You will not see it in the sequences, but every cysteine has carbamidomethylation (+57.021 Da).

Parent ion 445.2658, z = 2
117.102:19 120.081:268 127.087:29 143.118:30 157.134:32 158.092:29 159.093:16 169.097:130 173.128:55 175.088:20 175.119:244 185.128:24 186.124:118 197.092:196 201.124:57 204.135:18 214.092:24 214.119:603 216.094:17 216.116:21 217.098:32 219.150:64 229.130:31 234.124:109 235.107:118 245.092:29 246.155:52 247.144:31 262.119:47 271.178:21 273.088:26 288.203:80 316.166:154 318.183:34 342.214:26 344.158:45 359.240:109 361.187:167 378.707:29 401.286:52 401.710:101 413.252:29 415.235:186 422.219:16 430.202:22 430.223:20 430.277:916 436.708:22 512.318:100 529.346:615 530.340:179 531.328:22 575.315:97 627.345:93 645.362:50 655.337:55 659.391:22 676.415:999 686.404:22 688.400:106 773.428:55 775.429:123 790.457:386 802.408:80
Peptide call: VNFVALAR, probability 99%
Modified residues: none; Chemical formula: C41H68N12O10; Calculated monoisotopic mass: 888.5181 Da; Protein's organism: Scophthalmus maximus
Peaks accounted for: y6+ 676.415, y4+ 430.277, y5+ 529.346, b2+ 214.119, y7+ 790.457, F immonium 120.081, y1+ 175.119, b2-NH3+ 197.092, b3+ 361.187, a2+ 186.124, internal-NF-CO 234.124, y3+ 359.240, y5-NH3+ 512.318, b6-NH3+ 627.345, internal-FV-CO 219.150, y7-NH3+ 773.428, y2+ 246.155, internal-NF 262.119, b3-NH3+ 344.158, internal-FVA 318.183, internal-AL-CO 157.134, y2-NH3+ 229.130, internal-FV 247.144, y4-NH3+ 413.252, y1-NH3+ 158.092, y3-NH3+ 342.214, internal-AL 185.128, y6-NH3+ 659.391

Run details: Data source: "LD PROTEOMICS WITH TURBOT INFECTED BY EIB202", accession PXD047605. Material from Scophthalmus maximus was analysed. The digest was prepared with trypsin. Spectra were acquired by HCD fragmentation; the instrument was Q Exactive HF.